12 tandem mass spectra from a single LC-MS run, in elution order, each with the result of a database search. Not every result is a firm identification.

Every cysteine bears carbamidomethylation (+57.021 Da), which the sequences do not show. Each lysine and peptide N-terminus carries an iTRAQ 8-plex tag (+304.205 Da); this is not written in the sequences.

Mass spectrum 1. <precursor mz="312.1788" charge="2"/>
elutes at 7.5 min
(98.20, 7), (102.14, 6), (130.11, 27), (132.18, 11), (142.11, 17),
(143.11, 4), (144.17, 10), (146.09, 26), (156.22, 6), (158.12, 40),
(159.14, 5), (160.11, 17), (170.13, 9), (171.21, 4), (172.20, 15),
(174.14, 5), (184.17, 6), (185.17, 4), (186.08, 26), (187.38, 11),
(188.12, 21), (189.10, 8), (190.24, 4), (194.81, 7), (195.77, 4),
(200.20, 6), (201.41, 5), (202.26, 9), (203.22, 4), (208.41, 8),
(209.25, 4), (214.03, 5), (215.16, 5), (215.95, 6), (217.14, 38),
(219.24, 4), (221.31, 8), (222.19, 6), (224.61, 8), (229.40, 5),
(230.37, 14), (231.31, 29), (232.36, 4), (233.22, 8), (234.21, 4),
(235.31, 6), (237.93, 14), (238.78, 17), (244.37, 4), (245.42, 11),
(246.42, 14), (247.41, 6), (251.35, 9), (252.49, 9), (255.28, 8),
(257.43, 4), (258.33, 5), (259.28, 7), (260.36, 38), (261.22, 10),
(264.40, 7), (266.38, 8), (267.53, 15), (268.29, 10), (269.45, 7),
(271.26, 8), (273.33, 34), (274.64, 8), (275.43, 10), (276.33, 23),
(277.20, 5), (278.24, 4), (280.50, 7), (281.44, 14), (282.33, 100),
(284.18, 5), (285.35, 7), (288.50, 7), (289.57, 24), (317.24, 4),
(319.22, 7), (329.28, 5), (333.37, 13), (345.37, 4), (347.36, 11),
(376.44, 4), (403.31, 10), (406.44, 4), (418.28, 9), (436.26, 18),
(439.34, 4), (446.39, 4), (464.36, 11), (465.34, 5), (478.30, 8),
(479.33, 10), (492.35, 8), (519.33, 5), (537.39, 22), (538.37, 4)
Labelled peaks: nothing assigned
Match: not identified

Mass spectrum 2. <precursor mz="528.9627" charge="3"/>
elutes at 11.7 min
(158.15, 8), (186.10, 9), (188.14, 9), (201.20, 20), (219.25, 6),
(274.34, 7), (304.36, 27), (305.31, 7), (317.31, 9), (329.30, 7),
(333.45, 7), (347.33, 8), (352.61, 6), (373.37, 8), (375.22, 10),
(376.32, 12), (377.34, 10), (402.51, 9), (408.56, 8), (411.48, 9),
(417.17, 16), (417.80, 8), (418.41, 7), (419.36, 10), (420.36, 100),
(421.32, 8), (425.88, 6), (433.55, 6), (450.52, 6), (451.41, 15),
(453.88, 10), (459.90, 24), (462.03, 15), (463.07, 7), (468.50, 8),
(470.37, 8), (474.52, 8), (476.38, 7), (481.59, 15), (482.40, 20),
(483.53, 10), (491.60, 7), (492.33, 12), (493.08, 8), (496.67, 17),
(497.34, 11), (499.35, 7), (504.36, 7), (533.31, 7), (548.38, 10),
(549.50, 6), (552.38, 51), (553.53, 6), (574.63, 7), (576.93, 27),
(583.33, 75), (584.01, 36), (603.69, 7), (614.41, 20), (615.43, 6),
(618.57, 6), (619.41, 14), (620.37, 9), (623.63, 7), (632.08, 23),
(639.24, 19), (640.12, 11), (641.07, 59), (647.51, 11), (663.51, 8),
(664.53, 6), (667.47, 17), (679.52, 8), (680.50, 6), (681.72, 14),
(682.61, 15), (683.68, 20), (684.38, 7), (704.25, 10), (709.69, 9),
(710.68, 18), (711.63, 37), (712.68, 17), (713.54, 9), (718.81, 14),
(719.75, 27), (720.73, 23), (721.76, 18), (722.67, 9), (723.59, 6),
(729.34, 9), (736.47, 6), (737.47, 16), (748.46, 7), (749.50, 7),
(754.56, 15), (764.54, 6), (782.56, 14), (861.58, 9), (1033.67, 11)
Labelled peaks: y3 (274.34) | y5 (482.40) | y6 (583.33) | y8 (754.56) | y11²⁺ (584.01) | b7²⁺ (552.38) | b11²⁺ (748.46) | b3-H2O (684.38) | b9-H2O²⁺ (647.51)
Match: LRQENGTAHAIA [70%]

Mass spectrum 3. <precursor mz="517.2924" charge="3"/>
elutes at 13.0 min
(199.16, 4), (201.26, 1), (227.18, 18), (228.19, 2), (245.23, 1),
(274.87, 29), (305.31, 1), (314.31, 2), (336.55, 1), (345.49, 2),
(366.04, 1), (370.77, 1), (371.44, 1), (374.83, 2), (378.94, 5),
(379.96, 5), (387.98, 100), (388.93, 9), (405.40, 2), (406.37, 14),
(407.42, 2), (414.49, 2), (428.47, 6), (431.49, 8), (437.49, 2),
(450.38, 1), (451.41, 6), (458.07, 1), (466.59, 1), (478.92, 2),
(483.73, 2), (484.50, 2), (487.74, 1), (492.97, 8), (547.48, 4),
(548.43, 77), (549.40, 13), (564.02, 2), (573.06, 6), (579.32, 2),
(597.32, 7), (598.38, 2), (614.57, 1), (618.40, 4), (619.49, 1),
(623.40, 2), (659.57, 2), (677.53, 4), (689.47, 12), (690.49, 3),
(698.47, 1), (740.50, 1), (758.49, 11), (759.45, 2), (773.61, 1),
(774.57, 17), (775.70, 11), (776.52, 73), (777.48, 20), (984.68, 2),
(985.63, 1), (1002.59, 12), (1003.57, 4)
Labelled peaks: y1 (451.41) | y2 (548.43) | y2²⁺ (274.87) | y3 (677.53) | y4 (774.57) | y4²⁺ (387.98) | y5²⁺ (431.49) | y8²⁺ (573.06) | b1 (406.37) | b3 (618.40) | b4 (689.47) | b4²⁺ (345.49) | b5 (776.52) | b6²⁺ (437.49) | b7 (1002.59) | y4-H2O²⁺ (378.94) | b5-H2O (758.49) | b6-H2O²⁺ (428.47) | b7-H2O (984.68) | b7-H2O²⁺ (492.97) | b1+i (407.42) | y2+i (549.40) | b3+i (619.49) | b4+i (690.49) | b5-H2O+i (759.45) | y4+i (775.70) | b5+i (777.48) | b7-H2O+i (985.63) | b7+i (1003.57)
Match: TPDASPEPK [99%]
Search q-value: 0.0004

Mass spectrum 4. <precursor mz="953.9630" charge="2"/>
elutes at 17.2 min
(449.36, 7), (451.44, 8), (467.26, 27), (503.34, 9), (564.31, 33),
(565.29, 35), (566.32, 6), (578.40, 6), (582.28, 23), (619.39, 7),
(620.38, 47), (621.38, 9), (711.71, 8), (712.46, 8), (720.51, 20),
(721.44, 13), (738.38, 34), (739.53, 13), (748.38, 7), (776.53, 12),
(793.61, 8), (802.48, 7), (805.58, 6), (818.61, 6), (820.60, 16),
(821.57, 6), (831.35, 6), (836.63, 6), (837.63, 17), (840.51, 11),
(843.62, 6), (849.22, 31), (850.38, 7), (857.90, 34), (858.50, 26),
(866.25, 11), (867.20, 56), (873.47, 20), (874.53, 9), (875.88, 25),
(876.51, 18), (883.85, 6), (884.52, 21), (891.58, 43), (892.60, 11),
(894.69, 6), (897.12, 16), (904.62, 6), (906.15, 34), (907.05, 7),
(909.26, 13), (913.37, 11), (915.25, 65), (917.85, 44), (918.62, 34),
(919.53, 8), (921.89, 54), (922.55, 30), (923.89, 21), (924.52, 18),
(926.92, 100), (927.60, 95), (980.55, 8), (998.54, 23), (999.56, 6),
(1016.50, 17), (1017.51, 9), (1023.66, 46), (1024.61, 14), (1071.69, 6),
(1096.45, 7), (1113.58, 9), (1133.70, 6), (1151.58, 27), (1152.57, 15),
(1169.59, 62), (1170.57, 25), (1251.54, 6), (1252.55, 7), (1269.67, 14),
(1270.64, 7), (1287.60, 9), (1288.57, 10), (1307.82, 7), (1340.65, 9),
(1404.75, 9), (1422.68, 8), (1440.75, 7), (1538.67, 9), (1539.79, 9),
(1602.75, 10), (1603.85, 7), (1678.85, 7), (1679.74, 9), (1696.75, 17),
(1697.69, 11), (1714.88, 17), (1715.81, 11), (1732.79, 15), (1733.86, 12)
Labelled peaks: y3 (467.26) | y4 (582.28) | y5 (738.38) | y7 (1016.50) | y9 (1287.60) | b3 (620.38) | b4 (776.53) | b5 (891.58) | b7 (1169.59) | b9 (1440.75) | b10²⁺ (802.48) | b11 (1732.79) | b11²⁺ (867.20) | y3-H2O (449.36) | y4-H2O (564.31) | y4-NH3 (565.29) | b5-H2O (873.47) | b7-H2O (1151.58) | b8-H2O (1307.82) | b9-H2O (1422.68) | b11-H2O (1714.88) | b3+i (621.38) | y5+i (739.53) | b5+i (892.60) | y7+i (1017.51) | b7+i (1170.57) | b11+i (1733.86)
Match: SIDRDYDRDYER [99%]
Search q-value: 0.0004

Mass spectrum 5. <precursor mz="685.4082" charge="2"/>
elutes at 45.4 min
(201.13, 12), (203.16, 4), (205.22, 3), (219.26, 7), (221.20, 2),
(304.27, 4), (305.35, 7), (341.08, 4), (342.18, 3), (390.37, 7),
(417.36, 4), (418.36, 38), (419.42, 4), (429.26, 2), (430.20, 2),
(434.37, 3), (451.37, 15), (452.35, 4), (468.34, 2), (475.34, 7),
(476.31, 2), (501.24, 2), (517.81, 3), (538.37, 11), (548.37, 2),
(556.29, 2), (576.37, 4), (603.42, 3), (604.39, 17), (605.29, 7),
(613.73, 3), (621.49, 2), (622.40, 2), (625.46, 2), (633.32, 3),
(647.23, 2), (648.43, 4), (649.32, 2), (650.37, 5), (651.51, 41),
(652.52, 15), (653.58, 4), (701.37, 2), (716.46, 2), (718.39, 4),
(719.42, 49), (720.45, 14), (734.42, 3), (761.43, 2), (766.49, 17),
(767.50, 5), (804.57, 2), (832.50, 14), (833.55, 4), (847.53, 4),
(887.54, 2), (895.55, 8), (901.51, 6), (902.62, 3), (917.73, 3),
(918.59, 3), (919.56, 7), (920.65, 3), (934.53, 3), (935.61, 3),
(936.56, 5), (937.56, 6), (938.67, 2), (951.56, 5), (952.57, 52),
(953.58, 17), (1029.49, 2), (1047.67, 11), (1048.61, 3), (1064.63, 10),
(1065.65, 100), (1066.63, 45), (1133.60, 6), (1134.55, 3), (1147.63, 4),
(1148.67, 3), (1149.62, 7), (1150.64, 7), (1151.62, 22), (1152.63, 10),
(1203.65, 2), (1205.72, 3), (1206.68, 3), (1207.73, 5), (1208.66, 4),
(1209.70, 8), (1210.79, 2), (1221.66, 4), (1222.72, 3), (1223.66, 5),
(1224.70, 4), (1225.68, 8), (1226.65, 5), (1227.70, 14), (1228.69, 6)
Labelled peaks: y1 (451.37) | y2 (538.37) | y3 (651.51) | y4 (766.49) | y5 (895.55) | y6 (952.57) | b1 (418.36) | b2 (475.34) | b3 (604.39) | b4 (719.42) | b5 (832.50) | b6 (919.56) | y1-NH3 (434.37) | y6-H2O (934.53) | b4-H2O (701.37) | b6-H2O (901.51) | a1 (390.37) | a3 (576.37) | b1+i (419.42) | y1+i (452.35) | b2+i (476.31) | b3+i (605.29) | y3+i (652.52) | b4+i (720.45) | y4+i (767.50) | b5+i (833.55) | b6-H2O+i (902.62) | b6+i (920.65) | y6+i (953.58)
Match: LGEDLSK [90%]
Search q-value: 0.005

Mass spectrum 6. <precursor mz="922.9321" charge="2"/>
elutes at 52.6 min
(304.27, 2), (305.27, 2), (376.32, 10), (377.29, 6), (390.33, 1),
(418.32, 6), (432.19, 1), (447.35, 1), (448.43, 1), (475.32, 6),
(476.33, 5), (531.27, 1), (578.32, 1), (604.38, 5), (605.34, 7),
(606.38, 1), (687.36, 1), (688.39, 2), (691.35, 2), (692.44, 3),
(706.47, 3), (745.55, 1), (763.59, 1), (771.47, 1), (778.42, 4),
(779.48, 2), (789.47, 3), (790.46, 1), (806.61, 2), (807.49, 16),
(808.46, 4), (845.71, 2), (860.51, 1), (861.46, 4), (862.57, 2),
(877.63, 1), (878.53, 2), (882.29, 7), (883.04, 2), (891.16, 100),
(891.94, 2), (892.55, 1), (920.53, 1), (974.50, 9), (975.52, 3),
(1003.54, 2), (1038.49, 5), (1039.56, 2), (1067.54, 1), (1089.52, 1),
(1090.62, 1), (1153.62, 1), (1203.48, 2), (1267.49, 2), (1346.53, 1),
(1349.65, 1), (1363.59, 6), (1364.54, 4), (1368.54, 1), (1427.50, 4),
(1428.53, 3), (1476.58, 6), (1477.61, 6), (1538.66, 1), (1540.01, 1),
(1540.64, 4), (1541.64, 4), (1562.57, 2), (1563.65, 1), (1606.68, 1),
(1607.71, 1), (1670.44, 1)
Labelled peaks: y5 (691.35) | y6 (778.42) | y8 (1038.49) | y11 (1427.50) | b1 (418.32) | b3 (692.44) | b4 (807.49) | b4-H2O (789.47) | b4+i (808.46) | y8+i (1039.56) | y11+i (1428.53)
Match: LCNDLM(ox)SCVQER [90%]
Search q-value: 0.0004

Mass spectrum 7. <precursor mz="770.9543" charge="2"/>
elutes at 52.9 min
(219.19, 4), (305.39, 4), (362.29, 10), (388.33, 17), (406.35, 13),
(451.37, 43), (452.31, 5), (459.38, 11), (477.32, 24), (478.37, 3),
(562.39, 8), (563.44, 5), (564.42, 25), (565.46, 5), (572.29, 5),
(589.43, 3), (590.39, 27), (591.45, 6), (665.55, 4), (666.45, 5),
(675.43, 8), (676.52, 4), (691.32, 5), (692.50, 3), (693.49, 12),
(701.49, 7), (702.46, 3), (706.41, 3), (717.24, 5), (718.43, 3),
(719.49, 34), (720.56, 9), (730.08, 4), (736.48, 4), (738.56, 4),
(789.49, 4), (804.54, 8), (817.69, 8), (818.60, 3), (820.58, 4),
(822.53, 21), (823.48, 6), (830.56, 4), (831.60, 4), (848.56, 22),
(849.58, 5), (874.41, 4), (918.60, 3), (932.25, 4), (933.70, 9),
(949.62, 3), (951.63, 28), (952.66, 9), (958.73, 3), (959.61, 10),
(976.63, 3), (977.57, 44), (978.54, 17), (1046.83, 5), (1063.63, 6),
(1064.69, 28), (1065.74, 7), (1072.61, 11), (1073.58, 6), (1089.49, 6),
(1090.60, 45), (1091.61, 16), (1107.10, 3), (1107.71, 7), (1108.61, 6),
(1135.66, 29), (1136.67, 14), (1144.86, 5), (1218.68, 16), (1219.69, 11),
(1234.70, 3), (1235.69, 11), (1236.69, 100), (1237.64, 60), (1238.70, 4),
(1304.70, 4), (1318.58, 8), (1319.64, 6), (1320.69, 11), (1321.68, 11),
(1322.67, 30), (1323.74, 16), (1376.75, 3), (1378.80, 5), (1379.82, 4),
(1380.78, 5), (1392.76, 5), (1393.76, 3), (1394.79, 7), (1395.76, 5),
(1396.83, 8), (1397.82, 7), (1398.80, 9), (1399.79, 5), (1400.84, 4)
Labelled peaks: y1 (451.37) | y2 (564.42) | y3 (693.49) | y4 (822.53) | y5 (951.63) | y6 (1064.69) | y7 (1135.66) | b1 (406.35) | b2 (477.32) | b3 (590.39) | b4 (719.49) | b5 (848.56) | b6 (977.57) | b7 (1090.60) | y3-H2O (675.43) | y4-H2O (804.54) | b2-H2O (459.38) | b4-H2O (701.49) | b5-H2O (830.56) | b6-H2O (959.61) | b7-H2O (1072.61) | a3 (562.39) | y1+i (452.31) | b2+i (478.37) | y2+i (565.46) | b3+i (591.45) | b4-H2O+i (702.46) | b4+i (720.56) | y4+i (823.48) | b5+i (849.58) | y5+i (952.66) | b6+i (978.54) | y6+i (1065.74) | b7-H2O+i (1073.58) | b7+i (1091.61) | y7+i (1136.67)
Match: TALEEEIK [99%]
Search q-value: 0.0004

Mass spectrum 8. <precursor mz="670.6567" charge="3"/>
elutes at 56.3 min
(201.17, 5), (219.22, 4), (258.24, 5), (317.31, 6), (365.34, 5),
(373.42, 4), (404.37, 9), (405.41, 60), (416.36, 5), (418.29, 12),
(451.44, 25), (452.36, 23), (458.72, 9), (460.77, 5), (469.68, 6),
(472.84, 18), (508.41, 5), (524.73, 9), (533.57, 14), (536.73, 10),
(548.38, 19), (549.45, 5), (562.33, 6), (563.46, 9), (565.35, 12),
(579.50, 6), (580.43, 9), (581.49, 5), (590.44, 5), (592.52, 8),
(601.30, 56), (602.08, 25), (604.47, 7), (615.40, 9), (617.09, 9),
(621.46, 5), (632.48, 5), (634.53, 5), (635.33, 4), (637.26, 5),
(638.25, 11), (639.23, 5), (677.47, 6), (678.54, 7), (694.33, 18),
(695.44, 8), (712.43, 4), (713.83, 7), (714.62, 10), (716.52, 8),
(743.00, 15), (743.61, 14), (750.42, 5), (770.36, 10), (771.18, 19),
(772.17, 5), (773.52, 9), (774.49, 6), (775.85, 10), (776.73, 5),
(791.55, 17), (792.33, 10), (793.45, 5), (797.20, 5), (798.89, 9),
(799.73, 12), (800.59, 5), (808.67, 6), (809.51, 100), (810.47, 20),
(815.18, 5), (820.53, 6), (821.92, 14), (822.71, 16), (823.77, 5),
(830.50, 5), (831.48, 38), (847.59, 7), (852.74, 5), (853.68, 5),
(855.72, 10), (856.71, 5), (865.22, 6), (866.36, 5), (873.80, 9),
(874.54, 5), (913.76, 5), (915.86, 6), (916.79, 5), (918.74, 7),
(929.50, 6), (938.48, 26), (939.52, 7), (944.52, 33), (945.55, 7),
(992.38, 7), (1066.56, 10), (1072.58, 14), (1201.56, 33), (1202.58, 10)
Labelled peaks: y3 (317.31) | y4 (418.29) | y5 (565.35) | y6 (712.43) | y7 (809.51) | y7²⁺ (405.41) | y8 (938.48) | y9 (1066.56) | y10²⁺ (590.44) | b2 (615.40) | b3 (716.52) | b4 (831.48) | b5 (944.52) | b6 (1072.58) | b7 (1201.56) | b7²⁺ (601.30) | y5-NH3 (548.38) | y6-H2O (694.33) | y5-NH3+i (549.45) | y6-H2O+i (695.44) | y7+i (810.47) | y8+i (939.52) | b5+i (945.55) | b7+i (1202.58)
Match: M(ox)YTDIQEPM(ox)FTAAR [99%]
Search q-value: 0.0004

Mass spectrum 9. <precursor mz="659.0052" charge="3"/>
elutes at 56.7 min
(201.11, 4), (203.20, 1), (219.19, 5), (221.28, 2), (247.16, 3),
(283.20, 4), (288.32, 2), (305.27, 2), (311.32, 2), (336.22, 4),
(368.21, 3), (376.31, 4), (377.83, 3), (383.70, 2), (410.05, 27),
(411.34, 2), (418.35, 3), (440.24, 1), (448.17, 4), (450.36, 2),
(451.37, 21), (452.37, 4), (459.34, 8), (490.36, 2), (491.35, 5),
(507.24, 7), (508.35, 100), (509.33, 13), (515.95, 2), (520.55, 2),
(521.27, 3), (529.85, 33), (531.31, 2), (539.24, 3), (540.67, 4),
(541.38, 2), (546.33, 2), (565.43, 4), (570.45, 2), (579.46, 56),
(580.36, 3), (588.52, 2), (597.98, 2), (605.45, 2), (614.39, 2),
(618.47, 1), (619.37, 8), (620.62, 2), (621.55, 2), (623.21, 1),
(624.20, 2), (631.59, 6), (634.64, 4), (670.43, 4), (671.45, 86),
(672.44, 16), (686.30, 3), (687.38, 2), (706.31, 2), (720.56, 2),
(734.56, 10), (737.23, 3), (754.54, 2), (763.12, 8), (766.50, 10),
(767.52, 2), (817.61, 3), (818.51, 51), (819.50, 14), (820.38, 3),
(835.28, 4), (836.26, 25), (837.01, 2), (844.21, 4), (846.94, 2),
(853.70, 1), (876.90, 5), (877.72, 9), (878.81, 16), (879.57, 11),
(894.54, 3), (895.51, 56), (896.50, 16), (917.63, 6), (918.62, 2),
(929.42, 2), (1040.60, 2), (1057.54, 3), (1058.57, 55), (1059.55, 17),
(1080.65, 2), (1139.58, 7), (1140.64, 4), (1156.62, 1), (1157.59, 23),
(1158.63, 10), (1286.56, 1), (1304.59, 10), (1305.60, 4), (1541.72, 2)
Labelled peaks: y1 (451.37) | y2 (508.35) | y3 (671.45) | y3²⁺ (336.22) | y4 (818.51) | y4²⁺ (410.05) | y5 (917.63) | y5²⁺ (459.34) | y6 (1080.65) | b1 (376.31) | b3 (619.37) | b4 (766.50) | b5 (895.51) | b6 (1058.57) | b6²⁺ (529.85) | b7 (1157.59) | b7²⁺ (579.46) | b8 (1304.59) | b9²⁺ (734.56) | b10²⁺ (763.12) | b7-H2O (1139.58) | b7-H2O²⁺ (570.45) | y1+i (452.37) | y2+i (509.33) | y3+i (672.44) | b4+i (767.52) | y4+i (819.50) | b5+i (896.50) | y5+i (918.62) | b6+i (1059.55) | b7+i (1158.63) | b8+i (1305.60)
Match: ADQFEYVM(ox)YGK [99%]
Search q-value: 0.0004

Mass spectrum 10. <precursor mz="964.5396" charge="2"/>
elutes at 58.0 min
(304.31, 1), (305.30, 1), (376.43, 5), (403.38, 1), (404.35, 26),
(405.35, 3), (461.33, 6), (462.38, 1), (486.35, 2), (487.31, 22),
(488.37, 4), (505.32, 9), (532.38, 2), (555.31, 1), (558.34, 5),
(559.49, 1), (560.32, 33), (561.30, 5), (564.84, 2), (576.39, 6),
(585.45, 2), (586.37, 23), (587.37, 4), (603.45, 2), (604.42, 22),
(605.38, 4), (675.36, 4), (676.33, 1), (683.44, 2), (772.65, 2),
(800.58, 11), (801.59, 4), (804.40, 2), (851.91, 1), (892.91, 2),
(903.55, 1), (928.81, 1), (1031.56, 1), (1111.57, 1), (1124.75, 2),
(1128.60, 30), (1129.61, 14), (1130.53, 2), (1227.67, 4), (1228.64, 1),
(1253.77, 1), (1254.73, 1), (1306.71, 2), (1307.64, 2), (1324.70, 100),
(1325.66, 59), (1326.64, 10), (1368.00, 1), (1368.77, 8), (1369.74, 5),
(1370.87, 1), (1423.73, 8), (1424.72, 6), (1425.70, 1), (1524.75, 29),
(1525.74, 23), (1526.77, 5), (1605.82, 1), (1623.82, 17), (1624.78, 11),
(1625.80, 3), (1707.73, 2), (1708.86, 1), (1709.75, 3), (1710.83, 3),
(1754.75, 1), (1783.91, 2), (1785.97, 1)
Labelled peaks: y5 (560.32) | y6 (675.36) | y7 (804.40) | y11 (1128.60) | y12 (1227.67) | y13 (1324.70) | y14 (1423.73) | y15 (1524.75) | b1 (404.35) | b2 (505.32) | b3 (604.42) | b5 (800.58) | b9 (1124.75) | b10 (1253.77) | b11 (1368.77) | y4-NH3 (486.35) | y13-H2O (1306.71) | y13-NH3 (1307.64) | b2-H2O (487.31) | b3-H2O (586.37) | b4-H2O (683.44) | a1 (376.43) | a3 (576.39) | b1+i (405.35) | b2-H2O+i (488.37) | y5+i (561.30) | y6+i (676.33) | b5+i (801.59) | y11+i (1129.61) | y12+i (1228.64) | y13+i (1325.66) | b11+i (1369.74) | y14+i (1424.72) | y15+i (1525.74)
Match: VTVPVPAGVEDGQTVR [99%]
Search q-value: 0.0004

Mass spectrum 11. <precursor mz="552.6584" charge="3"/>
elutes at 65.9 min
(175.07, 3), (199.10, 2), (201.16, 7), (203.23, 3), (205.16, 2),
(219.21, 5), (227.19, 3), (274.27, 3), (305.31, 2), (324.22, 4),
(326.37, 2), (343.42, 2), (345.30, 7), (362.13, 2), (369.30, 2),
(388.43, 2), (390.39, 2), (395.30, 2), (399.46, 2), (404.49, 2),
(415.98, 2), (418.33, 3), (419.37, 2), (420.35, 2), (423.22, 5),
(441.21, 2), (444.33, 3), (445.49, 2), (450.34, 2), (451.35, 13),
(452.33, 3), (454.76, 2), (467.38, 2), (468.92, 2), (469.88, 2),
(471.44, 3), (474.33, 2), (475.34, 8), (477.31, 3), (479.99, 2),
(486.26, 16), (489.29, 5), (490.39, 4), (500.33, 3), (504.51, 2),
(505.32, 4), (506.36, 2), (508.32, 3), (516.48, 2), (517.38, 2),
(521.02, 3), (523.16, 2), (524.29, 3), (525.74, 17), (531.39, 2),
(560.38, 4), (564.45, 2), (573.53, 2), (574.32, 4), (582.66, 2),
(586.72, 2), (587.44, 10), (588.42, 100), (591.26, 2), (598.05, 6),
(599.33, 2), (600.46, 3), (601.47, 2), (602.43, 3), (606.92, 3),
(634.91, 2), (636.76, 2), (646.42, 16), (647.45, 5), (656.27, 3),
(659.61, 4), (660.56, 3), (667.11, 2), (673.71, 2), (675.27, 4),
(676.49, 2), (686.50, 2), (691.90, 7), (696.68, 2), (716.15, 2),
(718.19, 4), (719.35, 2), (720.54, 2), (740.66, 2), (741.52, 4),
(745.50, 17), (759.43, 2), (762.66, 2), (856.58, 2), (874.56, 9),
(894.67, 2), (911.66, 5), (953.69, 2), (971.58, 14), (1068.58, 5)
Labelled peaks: y2 (274.27) | y3 (345.30) | y4 (444.33) | y6 (646.42) | y7 (745.50) | y8 (874.56) | y9 (971.58) | y9²⁺ (486.26) | y10 (1068.58) | b2 (475.34) | b3 (588.42) | b6 (911.66) | b9²⁺ (606.92) | b12²⁺ (741.52) | y10-H2O²⁺ (525.74)
Match: GLIPPEVDSVAVR [99%]
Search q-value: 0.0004

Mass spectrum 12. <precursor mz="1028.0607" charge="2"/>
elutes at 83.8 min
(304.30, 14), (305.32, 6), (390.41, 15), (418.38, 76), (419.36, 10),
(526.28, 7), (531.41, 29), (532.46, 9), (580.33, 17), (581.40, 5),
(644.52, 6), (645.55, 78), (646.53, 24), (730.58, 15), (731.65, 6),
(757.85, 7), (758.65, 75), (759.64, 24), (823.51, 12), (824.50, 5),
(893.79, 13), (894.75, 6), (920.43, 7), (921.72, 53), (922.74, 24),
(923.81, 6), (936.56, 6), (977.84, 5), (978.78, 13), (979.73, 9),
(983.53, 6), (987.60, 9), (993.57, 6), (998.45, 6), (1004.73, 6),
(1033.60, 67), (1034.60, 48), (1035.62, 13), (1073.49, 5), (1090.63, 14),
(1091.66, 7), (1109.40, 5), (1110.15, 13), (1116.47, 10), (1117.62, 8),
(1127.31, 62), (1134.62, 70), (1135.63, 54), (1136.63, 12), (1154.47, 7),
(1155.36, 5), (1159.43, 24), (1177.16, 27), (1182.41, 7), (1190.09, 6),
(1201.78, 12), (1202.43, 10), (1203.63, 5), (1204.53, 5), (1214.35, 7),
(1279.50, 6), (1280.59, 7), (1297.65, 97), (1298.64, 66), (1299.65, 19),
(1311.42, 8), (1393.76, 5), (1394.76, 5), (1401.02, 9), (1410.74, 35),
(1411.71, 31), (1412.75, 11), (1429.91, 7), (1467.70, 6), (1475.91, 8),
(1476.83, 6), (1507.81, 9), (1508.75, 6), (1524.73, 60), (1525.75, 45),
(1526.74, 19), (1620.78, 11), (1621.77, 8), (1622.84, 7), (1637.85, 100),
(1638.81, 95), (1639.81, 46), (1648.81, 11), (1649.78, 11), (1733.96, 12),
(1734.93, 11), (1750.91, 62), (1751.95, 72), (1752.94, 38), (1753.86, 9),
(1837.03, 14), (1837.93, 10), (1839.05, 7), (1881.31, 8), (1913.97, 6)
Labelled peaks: y2 (304.30) | y4 (580.33) | y6 (823.51) | y7 (936.56) | y8 (1033.60) | y9 (1134.62) | y10 (1297.65) | y11 (1410.74) | y12 (1524.73) | y13 (1637.85) | b1 (418.38) | b2 (531.41) | b3 (645.55) | b4 (758.65) | b5 (921.72) | b10 (1475.91) | b12 (1751.95) | y10-NH3 (1280.59) | y11-NH3 (1393.76) | y12-NH3 (1507.81) | y13-NH3 (1620.78) | b6-H2O (1004.73) | b12-H2O (1733.96) | a1 (390.41) | a4 (730.58) | b1+i (419.36) | b2+i (532.46) | y4+i (581.40) | b3+i (646.53) | b4+i (759.64) | y6+i (824.50) | b5+i (922.74) | y8+i (1034.60) | y9+i (1135.63) | y10+i (1298.64) | y11-NH3+i (1394.76) | y11+i (1411.71) | b10+i (1476.83) | y12-NH3+i (1508.75) | y12+i (1525.75) | y13-NH3+i (1621.77) | y13+i (1638.81) | b12-H2O+i (1734.93) | b12+i (1752.94)
Match: ILNLYTPLNEFEER [90%]
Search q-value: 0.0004

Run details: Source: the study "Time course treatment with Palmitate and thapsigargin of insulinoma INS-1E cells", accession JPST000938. The sample derives from Rattus rattus. Experimental condition: material: INS-1E insulinoma cells; strain: INS-1E. Digested with trypsin. Instrument used: LTQ Orbitrap Velos. Fragmentation used: CID. MS2 resolution: low (0.5 m/z tolerance).